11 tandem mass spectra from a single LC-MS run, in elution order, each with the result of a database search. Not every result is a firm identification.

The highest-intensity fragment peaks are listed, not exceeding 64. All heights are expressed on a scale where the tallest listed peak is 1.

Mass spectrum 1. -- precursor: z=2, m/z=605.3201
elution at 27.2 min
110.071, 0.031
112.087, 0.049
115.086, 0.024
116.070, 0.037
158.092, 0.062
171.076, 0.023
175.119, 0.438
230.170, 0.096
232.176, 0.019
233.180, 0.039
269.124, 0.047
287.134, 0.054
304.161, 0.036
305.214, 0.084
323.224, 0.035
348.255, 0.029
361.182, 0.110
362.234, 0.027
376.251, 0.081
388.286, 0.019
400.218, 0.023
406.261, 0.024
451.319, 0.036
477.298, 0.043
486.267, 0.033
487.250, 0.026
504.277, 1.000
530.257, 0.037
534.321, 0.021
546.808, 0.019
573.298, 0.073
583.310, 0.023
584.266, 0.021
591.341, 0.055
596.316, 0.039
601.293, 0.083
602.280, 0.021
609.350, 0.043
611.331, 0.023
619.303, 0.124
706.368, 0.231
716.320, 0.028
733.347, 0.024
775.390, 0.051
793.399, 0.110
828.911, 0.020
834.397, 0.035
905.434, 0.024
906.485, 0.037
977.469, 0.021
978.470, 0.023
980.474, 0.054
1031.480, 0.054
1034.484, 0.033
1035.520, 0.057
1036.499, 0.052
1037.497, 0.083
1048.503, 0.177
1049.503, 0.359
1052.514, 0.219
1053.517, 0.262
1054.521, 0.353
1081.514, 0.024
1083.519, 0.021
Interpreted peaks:
mz,ion
175.119,y1
304.161,y2
504.277,y4
619.303,y5
733.347,y6
834.397,y7
376.251,b1
477.298,b2
591.341,b3
706.368,b4
793.399,b5
906.485,b6
1035.520,b7
158.092,y1-NH3
287.134,y2-NH3
400.218,y3-NH3
486.267,y4-H2O
487.250,y4-NH3
601.293,y5-H2O
602.280,y5-NH3
716.320,y6-NH3
775.390,b5-H2O
348.255,a1
596.316,parent-H2O^2
112.087,imm R-NH3
305.214,whole tag
Suggested sequence: [+304.2071]-ATNN[+0.9840]SLER
ID confidence: 99%
Other candidates: nothing close
Matched intensity: 52%; Backbone bonds with an ion: 7 of 7; Stretches of unproven order: none

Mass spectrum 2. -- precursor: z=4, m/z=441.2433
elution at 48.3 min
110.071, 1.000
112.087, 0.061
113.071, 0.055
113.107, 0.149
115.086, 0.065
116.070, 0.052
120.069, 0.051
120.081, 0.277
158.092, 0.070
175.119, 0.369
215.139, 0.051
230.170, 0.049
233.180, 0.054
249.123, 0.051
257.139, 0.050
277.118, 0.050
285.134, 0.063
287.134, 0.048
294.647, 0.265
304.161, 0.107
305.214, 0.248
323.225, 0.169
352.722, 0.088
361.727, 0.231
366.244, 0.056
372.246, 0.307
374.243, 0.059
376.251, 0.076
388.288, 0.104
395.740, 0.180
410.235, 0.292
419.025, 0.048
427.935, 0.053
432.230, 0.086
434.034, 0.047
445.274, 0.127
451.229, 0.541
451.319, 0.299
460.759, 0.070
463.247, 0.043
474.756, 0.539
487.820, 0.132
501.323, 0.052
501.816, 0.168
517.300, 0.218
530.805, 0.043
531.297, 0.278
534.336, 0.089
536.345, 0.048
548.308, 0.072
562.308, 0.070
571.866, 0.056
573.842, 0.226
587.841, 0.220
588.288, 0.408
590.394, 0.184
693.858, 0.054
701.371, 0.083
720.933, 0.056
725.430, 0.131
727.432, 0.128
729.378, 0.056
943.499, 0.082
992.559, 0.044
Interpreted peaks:
mz,ion
175.119,y1
304.161,y2
451.229,y3
588.288,y4
294.647,y4^2
701.371,y5
943.499,y7
693.858,y11^2
376.251,b1
352.722,b4^2
410.235,b5^2
474.756,b6^2
531.297,b7^2
587.841,b8^2
158.092,y1-NH3
287.134,y2-NH3
463.247,y7-H2O^2
249.123,int(FE-CO)
257.139,int(HF-CO)
277.118,int(FE)
285.134,int(HF)
110.071,imm H
112.087,imm R-NH3
120.081,imm F
305.214,whole tag
Suggested sequence: [+304.2071]-ATARN[+0.9840]ELLHFER
ID confidence: 99%
Other candidates: nothing close
Matched intensity: 56%; Backbone bonds with an ion: 9 of 11; Stretches of unproven order: T2-R4

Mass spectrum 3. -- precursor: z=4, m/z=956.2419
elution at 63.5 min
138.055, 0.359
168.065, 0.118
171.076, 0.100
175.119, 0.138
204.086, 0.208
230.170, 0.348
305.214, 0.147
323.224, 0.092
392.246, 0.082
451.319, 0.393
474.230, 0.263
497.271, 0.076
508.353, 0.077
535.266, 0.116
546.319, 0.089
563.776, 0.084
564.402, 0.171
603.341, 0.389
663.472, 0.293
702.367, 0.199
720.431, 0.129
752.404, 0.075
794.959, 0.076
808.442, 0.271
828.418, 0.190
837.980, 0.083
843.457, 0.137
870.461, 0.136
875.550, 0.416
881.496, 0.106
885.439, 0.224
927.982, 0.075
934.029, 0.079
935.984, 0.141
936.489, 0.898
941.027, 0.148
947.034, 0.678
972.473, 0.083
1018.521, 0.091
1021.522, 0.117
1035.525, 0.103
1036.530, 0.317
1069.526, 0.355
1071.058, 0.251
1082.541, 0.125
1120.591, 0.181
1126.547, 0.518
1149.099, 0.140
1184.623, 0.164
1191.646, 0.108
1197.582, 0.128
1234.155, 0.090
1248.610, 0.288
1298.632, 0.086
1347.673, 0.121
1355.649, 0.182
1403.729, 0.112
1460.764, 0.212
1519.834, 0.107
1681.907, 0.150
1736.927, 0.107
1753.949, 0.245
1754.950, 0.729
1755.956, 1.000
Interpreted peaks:
mz,ion
175.119,y1
474.230,y4
828.418,y8
885.439,y9
972.473,y10
1069.526,y11
535.266,y11^2
1126.547,y12
563.776,y12^2
1197.582,y13
1298.632,y14
1355.649,y15
546.319,b3
603.341,b4
870.461,b7
1082.541,b9
843.457,b12^2
936.489,b14^2
1021.522,b16^2
1071.058,b17^2
1120.591,b18^2
1149.099,b19^2
1184.623,b20^2
1234.155,b21^2
927.982,b14-NH3^2
497.271,int(P[+15.9949]GVVGA)
305.214,whole tag
Suggested sequence: [+304.2071]-GPSGPP[+15.9949]GPDGNK[+304.2071]GEP[+15.9949]GVVGAVGTAGPSGPSGLP[+15.9949]GER
ID confidence: 70%
Other candidates: nothing close

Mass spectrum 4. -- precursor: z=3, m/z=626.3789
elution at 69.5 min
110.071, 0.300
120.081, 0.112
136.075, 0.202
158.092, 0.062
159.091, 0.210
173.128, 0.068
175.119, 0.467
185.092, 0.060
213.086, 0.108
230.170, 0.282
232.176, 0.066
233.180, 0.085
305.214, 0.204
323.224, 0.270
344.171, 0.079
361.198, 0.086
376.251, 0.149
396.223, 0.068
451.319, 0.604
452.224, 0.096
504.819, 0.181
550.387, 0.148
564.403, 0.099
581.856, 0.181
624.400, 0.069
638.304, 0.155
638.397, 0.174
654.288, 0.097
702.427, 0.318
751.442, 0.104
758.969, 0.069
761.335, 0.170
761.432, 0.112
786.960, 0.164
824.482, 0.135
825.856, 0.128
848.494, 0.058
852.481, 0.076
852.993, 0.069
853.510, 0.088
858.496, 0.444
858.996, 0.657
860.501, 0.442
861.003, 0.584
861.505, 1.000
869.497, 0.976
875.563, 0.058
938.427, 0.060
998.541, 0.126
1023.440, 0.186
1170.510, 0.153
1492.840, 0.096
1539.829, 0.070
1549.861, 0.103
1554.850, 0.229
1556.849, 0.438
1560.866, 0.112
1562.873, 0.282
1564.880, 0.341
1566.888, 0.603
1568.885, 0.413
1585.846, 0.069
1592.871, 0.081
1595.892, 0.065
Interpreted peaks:
mz,ion
175.119,y1
361.198,y2
869.497,y7
751.442,y10^2
376.251,b1
504.819,b4^2
581.856,b6^2
638.397,b7^2
702.427,b8^2
758.969,b9^2
158.092,y1-NH3
344.171,y2-NH3
396.223,int(PGLQ)
159.091,imm W
305.214,whole tag
Suggested sequence: [+304.2071]-AGK[+304.2071]E[+14.0157]PGLQIWR
ID confidence: 60%
Other candidates: nothing close

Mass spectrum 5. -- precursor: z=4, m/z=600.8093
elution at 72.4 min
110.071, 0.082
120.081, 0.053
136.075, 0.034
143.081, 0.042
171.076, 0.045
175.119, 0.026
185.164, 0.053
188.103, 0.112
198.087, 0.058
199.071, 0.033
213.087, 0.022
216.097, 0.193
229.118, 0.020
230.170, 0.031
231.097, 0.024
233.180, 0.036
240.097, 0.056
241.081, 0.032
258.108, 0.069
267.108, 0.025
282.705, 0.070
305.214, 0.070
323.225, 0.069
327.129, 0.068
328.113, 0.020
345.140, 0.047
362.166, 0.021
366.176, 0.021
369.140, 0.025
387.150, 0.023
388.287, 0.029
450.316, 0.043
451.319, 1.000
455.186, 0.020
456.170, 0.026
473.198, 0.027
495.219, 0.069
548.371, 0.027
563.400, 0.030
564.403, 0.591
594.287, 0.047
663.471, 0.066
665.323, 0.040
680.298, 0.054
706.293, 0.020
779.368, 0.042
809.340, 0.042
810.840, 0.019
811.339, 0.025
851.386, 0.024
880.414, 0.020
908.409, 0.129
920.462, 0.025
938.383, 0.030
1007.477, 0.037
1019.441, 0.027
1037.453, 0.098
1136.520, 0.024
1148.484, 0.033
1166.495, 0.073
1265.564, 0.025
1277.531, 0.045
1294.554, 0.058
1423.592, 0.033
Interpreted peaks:
mz,ion
451.319,y1
564.403,y2
282.705,y2^2
663.471,y3
216.097,b2
345.140,b3
473.198,b4
198.087,b2-H2O
199.071,b2-NH3
327.129,b3-H2O
328.113,b3-NH3
455.186,b4-H2O
456.170,b4-NH3
810.840,b15-H2O^2
811.339,b15-NH3^2
188.103,a2
213.087,int(TE-H2O)
229.118,int(EV)
231.097,int(TE)
240.097,int(EQ-H2O)
258.108,int(EQ)
267.108,int(HE)
366.176,int(VHE)
369.140,int(EQE-H2O)
387.150,int(EQE)
495.219,int(HEVE)
110.071,imm H
305.214,whole tag
Suggested sequence: NTEQEEGGEAVHEVEVVIK[+304.2071]
ID confidence: 90%
Other candidates: nothing close
Matched intensity: 66%; Backbone bonds with an ion: 6 of 18; Stretches of unproven order: N1-T2, E5-V16

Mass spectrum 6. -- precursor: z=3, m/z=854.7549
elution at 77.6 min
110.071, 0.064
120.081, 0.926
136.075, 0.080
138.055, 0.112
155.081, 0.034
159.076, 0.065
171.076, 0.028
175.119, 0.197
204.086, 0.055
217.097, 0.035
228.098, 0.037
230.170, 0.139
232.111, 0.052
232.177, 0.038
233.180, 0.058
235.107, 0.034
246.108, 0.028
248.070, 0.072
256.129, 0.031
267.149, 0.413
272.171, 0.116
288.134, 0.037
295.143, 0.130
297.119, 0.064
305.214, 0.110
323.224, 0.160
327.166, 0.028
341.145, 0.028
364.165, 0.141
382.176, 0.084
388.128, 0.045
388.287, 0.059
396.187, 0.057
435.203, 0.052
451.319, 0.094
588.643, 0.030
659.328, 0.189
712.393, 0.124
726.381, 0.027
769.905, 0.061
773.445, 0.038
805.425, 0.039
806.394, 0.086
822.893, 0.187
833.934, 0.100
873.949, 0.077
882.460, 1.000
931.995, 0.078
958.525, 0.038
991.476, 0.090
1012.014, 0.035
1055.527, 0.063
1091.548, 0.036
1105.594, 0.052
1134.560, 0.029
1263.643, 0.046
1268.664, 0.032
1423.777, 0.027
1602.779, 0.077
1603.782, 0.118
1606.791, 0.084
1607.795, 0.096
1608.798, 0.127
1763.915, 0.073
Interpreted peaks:
mz,ion
175.119,y1
659.328,y5
806.394,y6
991.476,y8
1423.777,y9
712.393,y9^2
769.905,y10^2
805.425,y11^2
833.934,y12^2
1763.915,y13
882.460,y13^2
931.995,y14^2
1012.014,y15^2
1055.527,y16^2
1134.560,y18^2
295.143,b2
382.176,b3
873.949,y13-NH3^2
364.165,b3-H2O
435.203,b4-H2O
267.149,a2
155.081,int(PG)
159.076,int(SA)
217.097,int(FS-H2O)
228.098,int(SAS-H2O)
235.107,int(FS)
246.108,int(SAS)
248.070,int(SC[+57.0215])
341.145,int(PGAD)
773.445,int(PGADK[+304.2071])
120.081,imm F
305.214,whole tag
Suggested sequence: FFSASC[+57.0215]VPGADK[+304.2071]GQFPNLC[+57.0215]R
ID confidence: 99%
Other candidates: nothing close
Matched intensity: 66%; Backbone bonds with an ion: 14 of 19; Stretches of unproven order: G13-Q14, P16-C19

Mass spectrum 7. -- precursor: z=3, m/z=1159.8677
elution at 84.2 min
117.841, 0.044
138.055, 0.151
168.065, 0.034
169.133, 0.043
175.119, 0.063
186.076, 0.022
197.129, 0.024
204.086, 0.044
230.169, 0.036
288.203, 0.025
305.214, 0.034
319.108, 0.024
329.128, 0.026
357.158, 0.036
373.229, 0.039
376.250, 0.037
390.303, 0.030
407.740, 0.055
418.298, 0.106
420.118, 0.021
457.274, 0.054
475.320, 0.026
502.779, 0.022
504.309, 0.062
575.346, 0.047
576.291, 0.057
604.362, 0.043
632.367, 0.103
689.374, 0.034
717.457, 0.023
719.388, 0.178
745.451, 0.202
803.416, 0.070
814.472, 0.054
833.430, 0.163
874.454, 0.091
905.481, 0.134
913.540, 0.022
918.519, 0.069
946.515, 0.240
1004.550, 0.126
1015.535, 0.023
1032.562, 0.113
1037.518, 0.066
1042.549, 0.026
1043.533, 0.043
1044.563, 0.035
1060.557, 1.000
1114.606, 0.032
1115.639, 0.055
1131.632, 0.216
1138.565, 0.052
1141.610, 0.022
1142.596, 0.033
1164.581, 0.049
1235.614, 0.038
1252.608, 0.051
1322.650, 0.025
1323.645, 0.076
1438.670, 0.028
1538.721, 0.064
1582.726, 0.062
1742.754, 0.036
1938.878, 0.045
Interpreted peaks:
mz,ion
175.119,y1
288.203,y2
576.291,y4
689.374,y5
803.416,y6
874.454,y7
1037.518,y8
1138.565,y9
1252.608,y10
1323.645,y11
1438.670,y12
1582.726,y14
1742.754,y15
1938.878,y17
376.250,b1
504.309,b2
575.346,b3
632.367,b4
745.451,b5
905.481,b6
1004.550,b7
1164.581,b8
1235.614,b9
1322.650,b10
1538.721,b12
717.457,a5
319.108,int(C[+57.0215]AS)
357.158,int(PVC[+57.0215])
420.118,int(C[+57.0215]GSD)
305.214,whole tag
Suggested sequence: [+304.2071]-AQAGLC[+57.0215]VC[+57.0215]ASSEPVC[+57.0215]GSDANTYANLC[+57.0215]QLR as its M+1 isotope
ID confidence: 99%
Other candidates: nothing close
Matched intensity: 36%; Backbone bonds with an ion: 24 of 28; Stretches of unproven order: S11-E12, P13-V14, G16-S17, C26-Q27

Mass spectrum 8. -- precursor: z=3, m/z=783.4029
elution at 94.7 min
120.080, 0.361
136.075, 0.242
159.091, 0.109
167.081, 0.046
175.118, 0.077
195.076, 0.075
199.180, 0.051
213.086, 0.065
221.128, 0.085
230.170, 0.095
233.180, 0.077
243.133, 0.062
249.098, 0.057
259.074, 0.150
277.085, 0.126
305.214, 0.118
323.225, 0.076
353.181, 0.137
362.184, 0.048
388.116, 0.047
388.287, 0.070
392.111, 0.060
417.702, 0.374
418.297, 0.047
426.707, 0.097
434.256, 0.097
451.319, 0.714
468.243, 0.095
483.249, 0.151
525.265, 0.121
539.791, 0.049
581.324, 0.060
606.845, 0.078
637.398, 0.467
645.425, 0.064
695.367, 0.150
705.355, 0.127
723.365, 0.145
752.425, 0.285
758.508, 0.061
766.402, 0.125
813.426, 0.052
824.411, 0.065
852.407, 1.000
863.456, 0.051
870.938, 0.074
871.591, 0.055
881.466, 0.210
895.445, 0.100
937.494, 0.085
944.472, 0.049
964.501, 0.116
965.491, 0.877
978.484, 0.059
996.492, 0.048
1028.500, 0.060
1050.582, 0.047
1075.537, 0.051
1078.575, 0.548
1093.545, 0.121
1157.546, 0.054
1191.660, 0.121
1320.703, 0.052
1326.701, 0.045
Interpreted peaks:
mz,ion
451.319,y1
637.398,y2
752.425,y3
881.466,y4
1028.500,y5
1157.546,y6
813.426,y10^2
468.243,b1
525.265,b2
723.365,b4
852.407,b5
965.491,b6
1078.575,b7
1191.660,b8
1320.703,b9
863.456,y4-H2O
964.501,y5-CH4SO
1093.545,y6-CH4SO
705.355,b4-H2O
695.367,a4
824.411,a5
937.494,a6
1050.582,a7
243.133,int(EL)
259.074,int(EM[+15.9949]-H2O)
277.085,int(EM[+15.9949])
392.111,int(M[+15.9949]ED)
159.091,imm W
305.214,whole tag
Suggested sequence: [+304.2071]-M[+31.9898]GPTELLIEM[+15.9949]EDWK[+304.2071]
ID confidence: 90%
Other candidates: nothing close
Matched intensity: 65%; Backbone bonds with an ion: 12 of 13; Stretches of unproven order: P3-T4

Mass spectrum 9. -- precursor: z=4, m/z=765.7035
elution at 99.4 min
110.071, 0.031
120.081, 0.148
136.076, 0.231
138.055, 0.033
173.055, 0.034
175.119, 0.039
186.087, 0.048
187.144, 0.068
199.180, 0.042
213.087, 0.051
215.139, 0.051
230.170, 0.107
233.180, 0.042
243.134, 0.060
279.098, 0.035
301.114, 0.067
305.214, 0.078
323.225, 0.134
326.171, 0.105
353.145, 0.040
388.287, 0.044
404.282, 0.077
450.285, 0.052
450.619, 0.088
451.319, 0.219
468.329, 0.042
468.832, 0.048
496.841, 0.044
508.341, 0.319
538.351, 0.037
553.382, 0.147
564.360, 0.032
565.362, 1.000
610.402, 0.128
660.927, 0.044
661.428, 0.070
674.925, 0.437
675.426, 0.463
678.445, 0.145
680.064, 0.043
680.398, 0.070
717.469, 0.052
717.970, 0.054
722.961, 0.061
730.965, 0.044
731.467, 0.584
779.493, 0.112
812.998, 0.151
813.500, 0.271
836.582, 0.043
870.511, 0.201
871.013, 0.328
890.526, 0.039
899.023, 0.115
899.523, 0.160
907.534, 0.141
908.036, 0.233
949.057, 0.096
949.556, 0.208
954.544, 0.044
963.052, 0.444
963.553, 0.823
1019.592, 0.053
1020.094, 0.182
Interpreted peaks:
mz,ion
451.319,y1
508.341,y2
565.362,y3
678.445,y4
779.493,y5
404.282,b1
836.582,b2
468.329,b3^2
496.841,b4^2
553.382,b5^2
610.402,b6^2
674.925,b7^2
731.467,b8^2
812.998,b9^2
870.511,b10^2
899.023,b11^2
963.052,b12^2
1019.592,b13^2
890.526,y6-H2O
954.544,b12-NH3^2
173.055,int(N[+0.9840]G)
186.087,int(GQ)
187.144,int(TI-CO)
215.139,int(TI)
243.134,int(EL)
279.098,int(YN[+0.9840])
301.114,int(N[+0.9840]GQ)
136.076,imm Y
305.214,whole tag
468.832,b3^2 13C
675.426,b7^2 13C
813.500,b9^2 13C
871.013,b10^2 13C
899.523,b11^2 13C
963.553,b12^2 13C
1020.094,b13^2 13C
Suggested sequence: [+304.2071]-VK[+304.2071]VGLNELYN[+0.9840]GQILETIGGK[+304.2071] as its M+1 isotope
ID confidence: 90%
Other candidates: nothing close
Matched intensity: 77%; Backbone bonds with an ion: 18 of 19; Stretches of unproven order: L14-E15

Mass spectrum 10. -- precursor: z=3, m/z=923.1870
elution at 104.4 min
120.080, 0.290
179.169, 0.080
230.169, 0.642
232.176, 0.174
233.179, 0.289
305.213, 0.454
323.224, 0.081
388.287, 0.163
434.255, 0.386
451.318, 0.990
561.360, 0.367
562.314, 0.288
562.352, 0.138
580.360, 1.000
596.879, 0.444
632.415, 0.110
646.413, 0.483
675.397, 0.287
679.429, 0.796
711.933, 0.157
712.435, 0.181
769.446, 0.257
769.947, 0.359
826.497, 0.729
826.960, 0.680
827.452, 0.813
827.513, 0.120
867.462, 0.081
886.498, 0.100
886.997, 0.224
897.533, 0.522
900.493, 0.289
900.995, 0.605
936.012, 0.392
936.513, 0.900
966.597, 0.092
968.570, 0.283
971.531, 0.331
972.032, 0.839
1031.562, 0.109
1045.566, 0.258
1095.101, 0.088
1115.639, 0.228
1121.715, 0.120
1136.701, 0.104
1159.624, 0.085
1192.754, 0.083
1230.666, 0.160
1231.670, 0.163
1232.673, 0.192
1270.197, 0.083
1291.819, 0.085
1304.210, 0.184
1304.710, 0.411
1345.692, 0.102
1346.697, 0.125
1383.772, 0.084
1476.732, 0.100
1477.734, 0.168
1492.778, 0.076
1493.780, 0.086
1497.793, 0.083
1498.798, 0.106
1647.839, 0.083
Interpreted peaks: no assignments
Suggested sequence: no confident match

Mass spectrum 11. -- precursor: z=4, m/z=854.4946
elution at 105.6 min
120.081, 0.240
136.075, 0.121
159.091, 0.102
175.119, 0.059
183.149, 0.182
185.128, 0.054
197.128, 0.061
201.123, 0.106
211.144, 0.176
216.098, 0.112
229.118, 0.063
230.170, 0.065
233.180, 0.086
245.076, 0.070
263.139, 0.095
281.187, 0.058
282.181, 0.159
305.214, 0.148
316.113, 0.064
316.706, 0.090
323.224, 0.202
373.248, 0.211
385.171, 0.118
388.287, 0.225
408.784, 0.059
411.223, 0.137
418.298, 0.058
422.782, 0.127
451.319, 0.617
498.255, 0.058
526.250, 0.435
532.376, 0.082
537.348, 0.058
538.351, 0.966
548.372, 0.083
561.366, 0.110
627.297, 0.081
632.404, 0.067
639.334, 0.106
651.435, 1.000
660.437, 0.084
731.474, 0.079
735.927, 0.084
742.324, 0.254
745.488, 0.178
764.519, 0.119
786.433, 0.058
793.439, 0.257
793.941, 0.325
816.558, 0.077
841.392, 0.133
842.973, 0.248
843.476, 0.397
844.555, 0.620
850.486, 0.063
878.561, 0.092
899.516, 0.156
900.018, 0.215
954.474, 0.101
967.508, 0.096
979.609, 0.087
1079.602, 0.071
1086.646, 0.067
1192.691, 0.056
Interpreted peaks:
mz,ion
451.319,y1
538.351,y2
651.435,y3
764.519,y4
878.561,y5
979.609,y6
185.128,b2
745.488,b4
373.248,b4^2
844.555,b5
422.782,b5^2
735.927,b11^2
793.439,b12^2
842.973,b13^2
899.516,b14^2
816.558,a5
183.149,int(LP-CO)
197.128,int(VP)
201.123,int(LS)
211.144,int(LP)
216.098,int(TN)
229.118,int(DL)
245.076,int(ED)
282.181,int(PLA)
316.113,int(AED)
385.171,int(PTAD)
411.223,int(PLAE)
498.255,int(PTADL)
526.250,int(PLAED)
532.376,int(K[+304.2071]V)
561.366,int(QK[+304.2071])
627.297,int(PTADLE)
632.404,int(AQK[+304.2071])
639.334,int(PLAEDI)
660.437,int(QK[+304.2071]V)
731.474,int(AQK[+304.2071]V)
305.214,whole tag
793.941,b12^2 13C
843.476,b13^2 13C
900.018,b14^2 13C
Suggested sequence: LAQK[+304.2071]VPTADLEDVLPLAEDITNILSK[+304.2071]
ID confidence: 99%
Other candidates: nothing close
Matched intensity: 77%; Backbone bonds with an ion: 13 of 25; Stretches of unproven order: L1-A2, Q3-K4, P6-E11, P15-I20

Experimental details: Biological source: Homo sapiens. Cleavage enzyme: trypsin. Spectra were recorded on Orbitrap Exploris 480 using HCD fragmentation.